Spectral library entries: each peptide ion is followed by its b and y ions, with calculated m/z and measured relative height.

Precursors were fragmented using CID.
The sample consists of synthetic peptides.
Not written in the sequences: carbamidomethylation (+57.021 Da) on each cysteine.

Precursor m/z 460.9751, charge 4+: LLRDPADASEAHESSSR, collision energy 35
131.579 ... 1 (y2++)
175.095 ... 6 (y3++)
175.119 ... 6 (y1)
192.142 ... 2 (b3++)
227.175 ... 20 (b2)
249.655 ... 76 (b4++)
258.456 ... 6 (y7+++)
262.151 ... 17 (y2)
283.132 ... 4 (y5++)
298.182 ... 38 (b5++)
301.470 ... 7 (y8+++)
330.481 ... 11 (y9+++)
333.700 ... 329 (b6++)
349.183 ... 7 (y3)
351.662 ... 18 (y6++)
354.160 ... 38 (y10+++)
383.277 ... 27 (b3)
387.180 ... 153 (y7++)
391.214 ... 189 (b7++)
392.502 ... 62 (y11+++)
416.181 ... 16 (y12+++)
426.732 ... 103 (b8++)
436.215 ... 23 (y4)
451.702 ... 159 (y8++)
469.228 ... 8 (b13+++)
470.248 ... 11 (b9++)
486.875 ... 11 (y14+++)
495.218 ... 365 (y9++)
498.239 ... 76 (b14+++)
498.303 ... 76 (b4)
527.250 ... 8 (b15+++)
530.736 ... 284 (y10++)
534.770 ... 19 (b10++)
538.908 ... 255 (y15+++)
556.260 ... 13 (b16+++)
565.258 ... 29 (y5)
576.603 ... 164 (y16+++)
588.250 ... 1000 (y11++)
595.356 ... 26 (b5)
623.768 ... 26 (y12++)
638.818 ... 8 (b12++)
666.393 ... 59 (b6)
672.295 ... 90 (y13++)
702.317 ... 8 (y6)
703.339 ... 4 (b13++)
729.808 ... 1 (y14++)
773.354 ... 11 (y7)
781.420 ... 24 (b7)
790.371 ... 4 (b15++)
807.859 ... 1 (y15++)
852.457 ... 7 (b8)
902.396 ... 1 (y8)
989.428 ... 1 (y9)
1139.569 ... 1 (b11)

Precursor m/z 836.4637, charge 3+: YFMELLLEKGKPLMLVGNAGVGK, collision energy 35
303.203 ... 53 (y3)
311.139 ... 103 (b2)
351.201 ... 53 (y8++)
360.224 ... 30 (y4)
431.261 ... 83 (y5)
442.180 ... 29 (b3)
473.263 ... 40 (y10++)
545.304 ... 82 (y6)
571.222 ... 108 (b4)
578.331 ... 217 (y12++)
584.310 ... 45 (b9++)
602.326 ... 484 (y7)
642.379 ... 86 (y13++)
676.868 ... 187 (b11++)
684.306 ... 263 (b5)
701.394 ... 927 (y8)
725.394 ... 129 (b12++)
734.937 ... 552 (y15++)
781.936 ... 339 (b13++)
797.390 ... 379 (b6)
799.458 ... 1000 (y16++)
814.478 ... 743 (y9)
847.456 ... 287 (b14++)
856.000 ... 314 (y17++)
910.474 ... 147 (b7)
912.542 ... 294 (y18++)
945.519 ... 427 (y10)
953.533 ... 171 (b16++)
969.084 ... 291 (y19++)
982.043 ... 146 (b17++)
1033.606 ... 322 (y20++)
1039.517 ... 172 (b8)
1058.603 ... 352 (y11)
1074.583 ... 136 (b19++)
1099.126 ... 448 (y21++)
1103.094 ... 602 (b20++)
1152.628 ... 119 (b21++)
1155.655 ... 515 (y12)
1167.612 ... 70 (b9)
1172.660 ... 85 (y22++)
1224.633 ... 101 (b10)
1283.750 ... 43 (y13)
1340.772 ... 61 (y14)
1352.728 ... 230 (b11)
1449.781 ... 33 (b12)
1468.867 ... 72 (y15)
1562.865 ... 9 (b13)
1693.906 ... 10 (b14)

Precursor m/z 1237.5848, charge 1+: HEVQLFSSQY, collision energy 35
366.177 ... 26 (b3)
397.172 ... 8 (y3)
484.204 ... 9 (y4)
494.236 ... 186 (b4)
607.320 ... 445 (b5)
631.272 ... 43 (y5)
744.356 ... 48 (y6)
754.388 ... 819 (b6)
841.420 ... 385 (b7)
872.415 ... 107 (y7)
928.452 ... 331 (b8)
971.483 ... 77 (y8)
1056.511 ... 1000 (b9)
1100.526 ... 10 (y9)

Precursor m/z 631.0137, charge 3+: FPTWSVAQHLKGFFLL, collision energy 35
245.128 ... 84 (b2)
245.186 ... 84 (y2)
346.176 ... 18 (b3)
392.254 ... 9 (y3)
419.265 ... 9 (y7++)
487.795 ... 62 (y8++)
527.759 ... 60 (b9++)
532.255 ... 53 (b4)
539.323 ... 31 (y4)
584.301 ... 59 (b10++)
587.343 ... 678 (y10++)
596.344 ... 71 (y5)
619.287 ... 89 (b5)
648.348 ... 35 (b11++)
680.393 ... 151 (y12++)
718.356 ... 35 (b6)
724.439 ... 46 (y6)
750.393 ... 116 (b13++)
773.432 ... 149 (y13++)
789.393 ... 35 (b7)
823.928 ... 913 (b14++)
823.956 ... 913 (y14++)
837.523 ... 64 (y7)
872.483 ... 210 (y15++)
880.470 ... 1000 (b15++)
917.452 ... 33 (b8)
974.582 ... 30 (y8)
1054.510 ... 6 (b9)
1102.641 ... 3 (y9)
1167.595 ... 13 (b10)
1173.678 ... 4 (y10)
1272.746 ... 1 (y11)
1295.690 ... 2 (b11)
1499.779 ... 1 (b13)

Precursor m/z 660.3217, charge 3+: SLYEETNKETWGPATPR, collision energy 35
187.113 ... 1 (y3++)
201.123 ... 17 (b2)
271.158 ... 188 (y5++)
272.172 ... 104 (y2)
299.669 ... 85 (y6++)
364.187 ... 27 (b3)
373.219 ... 65 (y3)
392.709 ... 147 (y7++)
443.233 ... 50 (y8++)
444.257 ... 69 (y4)
483.232 ... 18 (b8++)
493.229 ... 32 (b4)
507.754 ... 6 (y9++)
541.309 ... 1000 (y5)
547.754 ... 85 (b9++)
598.278 ... 896 (b10++)
598.331 ... 896 (y6)
622.272 ... 75 (b5)
628.823 ... 101 (y11++)
679.347 ... 85 (y12++)
691.317 ... 169 (b11++)
719.828 ... 940 (b12++)
723.320 ... 51 (b6)
743.868 ... 76 (y13++)
768.354 ... 18 (b13++)
784.410 ... 206 (y7)
803.873 ... 56 (b14++)
808.389 ... 144 (y14++)
837.362 ... 53 (b7)
854.397 ... 213 (b15++)
885.458 ... 63 (y8)
889.921 ... 319 (y15++)
902.923 ... 21 (b16++)
946.463 ... 23 (y16++)
965.457 ... 21 (b8)
1014.500 ... 9 (y9)
1094.500 ... 67 (b9)
1142.595 ... 3 (y10)
1195.548 ... 131 (b10)
1357.686 ... 1 (y12)
1381.627 ... 39 (b11)
1438.649 ... 79 (b12)
1535.701 ... 1 (b13)

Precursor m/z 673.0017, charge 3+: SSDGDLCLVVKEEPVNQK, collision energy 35
275.171 ... 3 (y2)
290.098 ... 19 (b3)
293.171 ... 20 (y5++)
347.120 ... 9 (b4)
389.214 ... 7 (y3)
422.214 ... 1 (y7++)
462.147 ... 43 (b5)
486.261 ... 97 (y8++)
488.283 ... 7 (y4)
535.796 ... 30 (y9++)
575.231 ... 23 (b6)
585.330 ... 215 (y10++)
585.336 ... 215 (y5)
641.872 ... 50 (y11++)
652.314 ... 26 (b12++)
714.378 ... 21 (y6)
716.835 ... 97 (b13++)
721.887 ... 156 (y12++)
735.261 ... 11 (b7)
765.361 ... 2 (b14++)
778.429 ... 184 (y13++)
814.895 ... 11 (b15++)
835.943 ... 127 (y14++)
843.421 ... 31 (y7)
848.345 ... 12 (b8)
864.453 ... 362 (y15++)
921.967 ... 1000 (y16++)
935.946 ... 7 (b17++)
947.414 ... 23 (b9)
965.483 ... 46 (y17++)
971.516 ... 31 (y8)
1046.482 ... 33 (b10)
1070.584 ... 5 (y9)
1169.652 ... 2 (y10)
1174.577 ... 6 (b11)
1303.620 ... 2 (b12)
1432.662 ... 2 (b13)

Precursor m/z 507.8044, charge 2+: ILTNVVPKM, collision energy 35
150.058 ... 20 (y1)
227.175 ... 270 (b2)
278.153 ... 108 (y2)
287.175 ... 3 (y5++)
328.223 ... 56 (b3)
344.197 ... 4 (y6++)
375.206 ... 1000 (y3)
394.720 ... 89 (y7++)
433.279 ... 84 (b8++)
442.266 ... 50 (b4)
451.262 ... 28 (y8++)
474.274 ... 320 (y4)
541.334 ... 174 (b5)
573.343 ... 61 (y5)
640.403 ... 602 (b6)
687.386 ... 102 (y6)
737.456 ... 57 (b7)
788.433 ... 706 (y7)
865.551 ... 61 (b8)
901.518 ... 36 (y8)

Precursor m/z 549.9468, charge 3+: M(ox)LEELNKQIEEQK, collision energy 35
261.127 ... 163 (b2)
267.132 ... 1 (y4++)
275.171 ... 83 (y2)
323.674 ... 33 (y5++)
387.703 ... 30 (y6++)
390.169 ... 86 (b3)
404.214 ... 58 (y3)
437.721 ... 18 (b7++)
451.751 ... 64 (y7++)
501.750 ... 147 (b8++)
508.772 ... 125 (y8++)
519.212 ... 69 (b4)
533.257 ... 363 (y4)
558.292 ... 30 (b9++)
565.314 ... 185 (y9++)
622.813 ... 31 (b10++)
629.836 ... 375 (y10++)
632.296 ... 60 (b5)
646.341 ... 269 (y5)
687.334 ... 62 (b11++)
694.357 ... 1000 (y11++)
746.339 ... 41 (b6)
750.899 ... 272 (y12++)
751.364 ... 272 (b12++)
774.399 ... 119 (y6)
874.434 ... 73 (b7)
902.494 ... 8 (y7)
1002.492 ... 63 (b8)
1016.537 ... 1 (y8)
1115.577 ... 18 (b9)
1244.619 ... 2 (b10)
1373.662 ... 1 (b11)

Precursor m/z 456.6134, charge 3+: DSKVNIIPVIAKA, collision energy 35
145.097 ... 1 (y3++)
166.084 ... 1 (b3++)
203.066 ... 11 (b2)
218.150 ... 5 (y2)
251.173 ... 1 (y5++)
289.187 ... 7 (y3)
299.700 ... 544 (y6++)
329.182 ... 29 (b6++)
331.161 ... 3 (b3)
356.242 ... 33 (y7++)
385.724 ... 635 (b7++)
402.271 ... 30 (y4)
412.784 ... 46 (y8++)
430.230 ... 4 (b4)
434.250 ... 24 (b8++)
469.805 ... 2 (y9++)
483.785 ... 9 (b9++)
501.340 ... 14 (y5)
519.340 ... 2 (y10++)
540.327 ... 18 (b10++)
544.273 ... 6 (b5)
575.845 ... 21 (b11++)
583.387 ... 3 (y11++)
598.392 ... 1000 (y6)
626.903 ... 1 (y12++)
639.893 ... 67 (b12++)
657.357 ... 494 (b6)
711.476 ... 9 (y7)
770.441 ... 185 (b7)
824.560 ... 6 (y8)
966.562 ... 1 (b9)
1079.646 ... 1 (b10)
1150.683 ... 1 (b11)

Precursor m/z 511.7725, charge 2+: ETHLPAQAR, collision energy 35
175.119 ... 50 (y1)
223.130 ... 12 (y4++)
231.098 ... 3 (b2)
241.124 ... 1 (b4++)
246.156 ... 20 (y2)
325.169 ... 8 (b6++)
328.198 ... 5 (y6++)
368.156 ... 112 (b3)
374.215 ... 14 (y3)
396.727 ... 363 (y7++)
424.717 ... 7 (b8++)
445.252 ... 32 (y4)
447.251 ... 169 (y8++)
481.241 ... 393 (b4)
542.305 ... 1000 (y5)
578.293 ... 3 (b5)
649.330 ... 6 (b6)
655.389 ... 132 (y6)
777.389 ... 4 (b7)
792.448 ... 13 (y7)
848.426 ... 24 (b8)
893.495 ... 3 (y8)